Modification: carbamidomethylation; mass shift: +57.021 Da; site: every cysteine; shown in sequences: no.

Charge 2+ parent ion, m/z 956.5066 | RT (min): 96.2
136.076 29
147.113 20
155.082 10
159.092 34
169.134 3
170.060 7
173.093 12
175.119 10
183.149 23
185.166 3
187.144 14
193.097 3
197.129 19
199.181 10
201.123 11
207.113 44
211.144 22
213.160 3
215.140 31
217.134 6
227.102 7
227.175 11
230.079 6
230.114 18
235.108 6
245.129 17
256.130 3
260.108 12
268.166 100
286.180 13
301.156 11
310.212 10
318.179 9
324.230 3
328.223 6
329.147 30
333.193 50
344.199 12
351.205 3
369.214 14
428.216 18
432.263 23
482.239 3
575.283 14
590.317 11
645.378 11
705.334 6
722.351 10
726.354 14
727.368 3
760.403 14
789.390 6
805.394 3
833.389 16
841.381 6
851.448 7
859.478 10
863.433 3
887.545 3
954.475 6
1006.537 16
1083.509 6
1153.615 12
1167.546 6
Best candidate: ATILTMQFFVDNVVWK
Certainty: 0.99
Molecular formula: C91H138N20O23S | Share of listed intensity explained: 44% | Cleavages seen: 10 of 15
What each peak is: 147.113 (y1), 155.082 (b2-H2O), 159.092 (Imm-W), 173.093 (b2), 268.166 (b3-H2O), 286.180 (b3), 310.212 (int TIL-H2O), 328.223 (int TIL), 329.147 (int VDN), 333.193 (y2), 428.216 (int VDNV), 432.263 (y3), 645.378 (y5), 760.403 (y6), 859.478 (y7), 1006.537 (y8), 1153.615 (y9)

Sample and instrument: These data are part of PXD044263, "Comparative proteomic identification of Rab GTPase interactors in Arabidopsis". Sample from Arabidopsis thaliana. Sample details: strain: Col-0; material: roots; treatment: naphthyl acetic acid; dose: 5 µM; time: 3 days after treatment (17 days growth); medium: 0.3x Murashige and Skoog, 1% sucrose, liquid; extract: anti-GFP co-immunoprecipitation of crosslinked microsomes. Digestion was done with trypsin. MS instrument: Q Exactive.